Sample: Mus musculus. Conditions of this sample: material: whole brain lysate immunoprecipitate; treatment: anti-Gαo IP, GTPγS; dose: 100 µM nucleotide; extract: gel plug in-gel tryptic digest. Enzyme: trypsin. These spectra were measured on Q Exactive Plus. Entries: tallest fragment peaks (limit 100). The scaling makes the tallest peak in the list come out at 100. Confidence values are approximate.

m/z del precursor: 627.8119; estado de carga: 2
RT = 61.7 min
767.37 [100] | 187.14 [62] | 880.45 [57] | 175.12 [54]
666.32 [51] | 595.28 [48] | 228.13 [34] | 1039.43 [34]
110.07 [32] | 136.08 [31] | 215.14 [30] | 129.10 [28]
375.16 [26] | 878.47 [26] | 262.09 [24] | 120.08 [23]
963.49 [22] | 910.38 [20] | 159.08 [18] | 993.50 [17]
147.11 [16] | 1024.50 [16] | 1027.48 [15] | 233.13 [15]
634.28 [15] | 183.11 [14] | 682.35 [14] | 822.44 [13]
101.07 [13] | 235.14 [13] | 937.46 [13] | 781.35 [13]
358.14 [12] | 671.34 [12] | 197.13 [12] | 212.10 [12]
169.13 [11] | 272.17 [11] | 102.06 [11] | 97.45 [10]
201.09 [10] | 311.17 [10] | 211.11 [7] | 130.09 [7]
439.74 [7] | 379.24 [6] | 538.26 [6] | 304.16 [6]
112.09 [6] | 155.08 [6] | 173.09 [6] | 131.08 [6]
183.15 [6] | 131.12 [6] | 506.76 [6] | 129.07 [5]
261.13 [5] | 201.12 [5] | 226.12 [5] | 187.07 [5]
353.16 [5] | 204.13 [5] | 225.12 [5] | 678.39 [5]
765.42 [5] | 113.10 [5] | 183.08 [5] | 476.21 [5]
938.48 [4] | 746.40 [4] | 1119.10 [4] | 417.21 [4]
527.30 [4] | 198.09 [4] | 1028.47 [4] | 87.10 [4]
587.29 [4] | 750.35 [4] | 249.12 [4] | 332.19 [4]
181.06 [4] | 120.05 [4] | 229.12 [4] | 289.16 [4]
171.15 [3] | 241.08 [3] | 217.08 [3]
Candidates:
1) INM(ox)LTAGYAER [99%]
Modifications: oxidation on M3
Elemental formula: C53H87N15O18S
Calculated monoisotopic mass: 1253.6074 Da
Precursor error: +1.5 ppm
Intensity explained: 40%
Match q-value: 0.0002
From protein: Connector enhancer of kinase suppressor of ras 2 (Cnksr2, Q80YA9)
Residues: 664-674
Protein's organism: Mus musculus
Neutral mass: 1253.609 Da
Order taken from the database: I1-N2, Y8-A9
Peak labels: 767.37 (y(7)), 880.45 (y(8)), 175.12 (y(1)), 666.32 (y(6)), 595.28 (y(5)), 228.13 (b(2)), 136.08 (imm. Y), 375.16 (b(3)), 963.49 (y(9)-CH4SO), 1027.48 (y(9)), 358.14 (b(3)-NH3), 102.06 (imm. E), 311.17 (b(3)-CH4SO), 211.11 (b(2)-NH3), 538.26 (y(4)), 304.16 (y(2)), 112.09 (imm. R-NH3), 476.21 (int. NM(ox)LT)